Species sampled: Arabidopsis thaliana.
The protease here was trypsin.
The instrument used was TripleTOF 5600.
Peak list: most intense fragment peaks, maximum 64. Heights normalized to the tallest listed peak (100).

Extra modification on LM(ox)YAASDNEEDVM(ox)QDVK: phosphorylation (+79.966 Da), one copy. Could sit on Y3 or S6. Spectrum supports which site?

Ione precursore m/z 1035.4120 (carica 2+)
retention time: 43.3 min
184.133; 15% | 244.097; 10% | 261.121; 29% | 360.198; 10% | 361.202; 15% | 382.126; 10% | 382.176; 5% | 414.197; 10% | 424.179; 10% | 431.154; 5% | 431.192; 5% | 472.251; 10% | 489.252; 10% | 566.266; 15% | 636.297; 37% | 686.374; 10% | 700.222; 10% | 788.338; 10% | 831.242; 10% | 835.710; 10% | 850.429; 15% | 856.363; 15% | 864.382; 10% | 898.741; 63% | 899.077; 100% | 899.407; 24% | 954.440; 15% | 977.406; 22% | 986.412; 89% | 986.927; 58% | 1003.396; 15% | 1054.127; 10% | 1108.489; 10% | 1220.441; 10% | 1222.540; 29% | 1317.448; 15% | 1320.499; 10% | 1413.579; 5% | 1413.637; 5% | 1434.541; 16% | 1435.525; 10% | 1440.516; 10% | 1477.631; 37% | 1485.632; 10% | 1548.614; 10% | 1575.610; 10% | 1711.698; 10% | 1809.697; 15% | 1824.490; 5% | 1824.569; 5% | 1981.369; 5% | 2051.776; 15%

The modification is assigned to S6: LM(ox)YAAS(ph)DNEEDVM(ox)QDVK. Compatible with b5 at 566.266 and y13 at 1575.610: S6. Not compatible: Y3.

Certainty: firm
Ion assignments:
y3 361.20
y5 636.30
y9 1108.49
y10 1222.54
y13 1575.61
y15 1809.70
b5 566.27
b10 1220.44
b12 1434.54
y4-NH3 472.25
y13-H3PO4 1477.63
y15-H3PO4 1711.70
y15-H3PO4^2+ 856.36
b11-H2O 1317.45
parent-H3PO4^2+ 986.41